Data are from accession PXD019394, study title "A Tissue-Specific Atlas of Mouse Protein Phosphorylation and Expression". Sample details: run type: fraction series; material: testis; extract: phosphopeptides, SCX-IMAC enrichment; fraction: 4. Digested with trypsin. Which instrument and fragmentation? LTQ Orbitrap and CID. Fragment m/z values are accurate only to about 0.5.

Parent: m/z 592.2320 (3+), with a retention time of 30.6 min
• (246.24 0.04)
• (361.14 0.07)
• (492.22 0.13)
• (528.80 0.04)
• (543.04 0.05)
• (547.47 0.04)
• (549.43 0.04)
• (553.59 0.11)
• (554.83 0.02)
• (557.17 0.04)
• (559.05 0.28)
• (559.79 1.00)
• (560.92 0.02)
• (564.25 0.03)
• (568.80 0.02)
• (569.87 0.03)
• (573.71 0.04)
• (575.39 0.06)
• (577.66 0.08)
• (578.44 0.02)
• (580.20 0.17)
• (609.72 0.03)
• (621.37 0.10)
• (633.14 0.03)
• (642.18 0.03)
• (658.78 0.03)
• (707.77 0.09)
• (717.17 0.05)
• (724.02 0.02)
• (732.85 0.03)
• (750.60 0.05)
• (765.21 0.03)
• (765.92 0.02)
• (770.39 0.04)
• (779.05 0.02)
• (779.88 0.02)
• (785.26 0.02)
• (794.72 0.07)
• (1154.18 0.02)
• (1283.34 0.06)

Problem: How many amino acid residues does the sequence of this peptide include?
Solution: Residue count: 15.

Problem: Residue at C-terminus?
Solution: R, arginine.

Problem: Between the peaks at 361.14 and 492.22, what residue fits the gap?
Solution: With a residue mass of 131.04, methionine (M) matches the gap of 131.08.

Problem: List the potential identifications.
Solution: VIENTDGS(ph)EEEMDAR - 0.95 / VIENT(ph)DGSEEEMDAR - 0.05

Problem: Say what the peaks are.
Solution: 246.24 [y2], 361.14 [y3], 492.22 [y4], 528.80 [b10-H3PO4(2+)], 557.17 [b5], 559.79 [p-H3PO4(3+)], 568.80 [b10-H2O(2+)], 577.66 [b10(2+)], 609.72 [y10(2+)], 621.37 [y5], 642.18 [b11(2+)], 658.78 [b12-H3PO4(2+)], 707.77 [b12(2+)], 717.17 [y12(2+)], 732.85 [y13-H3PO4(2+)], 765.21 [b13(2+)], 1283.34 [b11]

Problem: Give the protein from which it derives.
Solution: Myosin-11 (Myh11, O08638), residues 1947 to 1961.

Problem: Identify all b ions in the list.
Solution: b5, b10, b11, b12 and b13.